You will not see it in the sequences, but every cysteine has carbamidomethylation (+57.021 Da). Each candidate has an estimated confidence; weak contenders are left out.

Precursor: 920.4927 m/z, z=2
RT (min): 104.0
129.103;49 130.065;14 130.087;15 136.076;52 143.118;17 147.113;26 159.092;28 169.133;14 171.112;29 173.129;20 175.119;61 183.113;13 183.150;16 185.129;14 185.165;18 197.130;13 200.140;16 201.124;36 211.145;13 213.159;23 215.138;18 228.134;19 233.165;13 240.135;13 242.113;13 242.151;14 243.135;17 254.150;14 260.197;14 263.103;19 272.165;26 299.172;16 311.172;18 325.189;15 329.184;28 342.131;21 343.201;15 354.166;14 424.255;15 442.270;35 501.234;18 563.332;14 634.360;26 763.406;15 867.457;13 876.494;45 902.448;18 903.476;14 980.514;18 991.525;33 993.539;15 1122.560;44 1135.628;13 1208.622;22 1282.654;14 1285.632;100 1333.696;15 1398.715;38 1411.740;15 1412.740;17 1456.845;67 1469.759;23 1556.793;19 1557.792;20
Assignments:
mz,ion
175.119,y1
563.332,y4
634.360,y5
763.406,y6
876.494,y7
991.525,y8
1122.560,y9
1285.632,y10
1398.715,y11
1469.759,y12
1556.793,y13
171.112,b2
442.270,b5
424.255,b5-18
143.118,a2
343.201,int. AISA
136.076,Imm-Y
1557.792,y13 13C
Candidates:
* VAISAIYMDLEAFLQR, high
Chemical formula: C84H134N20O24S; Precursor mass error: +5.9 ppm; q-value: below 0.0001; Source protein: Exopolyphosphatase PRUNE1 (PRUNE1, Q86TP1); Protein positions: 248-263; Protein's organism: Homo sapiens; Stretches of unproven order: V1-A2, F13-Q15

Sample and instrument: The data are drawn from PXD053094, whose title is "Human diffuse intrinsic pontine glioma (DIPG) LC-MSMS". Sample origin: Homo sapiens. The sample: material: anti-Flag immunoprecipitate from whole-cell lysate; extract: Flag affinity pull-down, SDS-PAGE gel bands. Cleaved with trypsin. Note that the data were acquired on Q Exactive HF with HCD fragmentation.